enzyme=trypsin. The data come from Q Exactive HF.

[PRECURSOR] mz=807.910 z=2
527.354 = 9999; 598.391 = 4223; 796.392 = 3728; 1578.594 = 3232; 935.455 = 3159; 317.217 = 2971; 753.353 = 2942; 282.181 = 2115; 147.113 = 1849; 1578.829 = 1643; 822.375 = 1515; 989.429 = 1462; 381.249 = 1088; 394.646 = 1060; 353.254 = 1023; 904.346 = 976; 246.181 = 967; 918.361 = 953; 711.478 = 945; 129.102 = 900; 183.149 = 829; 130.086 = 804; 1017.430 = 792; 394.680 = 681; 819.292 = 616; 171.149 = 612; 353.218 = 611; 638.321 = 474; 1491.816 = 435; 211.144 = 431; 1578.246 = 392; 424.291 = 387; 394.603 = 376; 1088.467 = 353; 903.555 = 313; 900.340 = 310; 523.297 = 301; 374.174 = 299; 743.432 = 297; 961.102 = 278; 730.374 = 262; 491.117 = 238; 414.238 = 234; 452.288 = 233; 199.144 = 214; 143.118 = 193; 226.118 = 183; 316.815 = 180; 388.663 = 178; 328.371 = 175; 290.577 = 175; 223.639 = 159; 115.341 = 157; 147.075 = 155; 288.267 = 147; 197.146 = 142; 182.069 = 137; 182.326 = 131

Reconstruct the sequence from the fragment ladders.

Given a precursor m/z of 807.910 and a charge of 2+, the neutral mass equals 1613.805 Da.

y series, C-terminal end first, starting from the mass of water plus a proton (19.018):
y1 147.113: +128.095 = K
y2 246.181: +99.068 = V
y3 317.217: +71.036 = A
y5 527.354: +210.137 = perhaps L/I + P (order unknown)
y6 598.391: +71.037 = A
y7 711.478: +113.087 = L/I
Going from the last y ion to the whole peptide (MH+): 903.33 = a stretch of undetermined residues

b fragments, read from the N-terminus, starting with one proton (1.007):
b2 199.144: +198.137 = maybe V + V
b4 414.238: +215.094 = perhaps N + T, or Q + S (order unknown)
b6 638.321: +224.083 = perhaps H + S (order unknown)
b7 753.353: +115.032 = D
b8 904.346: +150.993 = C(+47.98)
b9 1017.430: +113.084 = L/I
b10 1088.467: +71.037 = A

Result: [gap 198.137][gap 215.094][gap 224.083]DC[Trioxidation]LA[gap 210.137]AVK, incomplete where a mass is shown. Read L as L or I.

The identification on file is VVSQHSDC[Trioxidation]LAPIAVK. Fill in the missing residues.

Gap 198.137 -> VV (198.137)
Gap 215.094 -> SQ (215.091)
Gap 224.083 -> HS (224.091)
Gap 210.137 -> PI (210.137)
Peptide mass: 1613.808 Da (calculated).

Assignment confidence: high, 90%
Peak annotations:
147.113	y1+
246.181	y2+
317.217	y3+
527.354	y5+
598.391	y6+
711.478	y7+
199.144	b2+
414.238	b4+
638.321	b6+
753.353	b7+
904.346	b8+
1017.430	b9+
1088.467	b10+
129.102	y1-H2O+
130.086	y1-NH3+
171.149	a2+
989.429	a9+
183.149	PI-CO internal
211.144	PI internal
282.181	LAP internal
353.218	APIA internal
381.249	PIAV internal
491.117	HSDC[Trioxidation] internal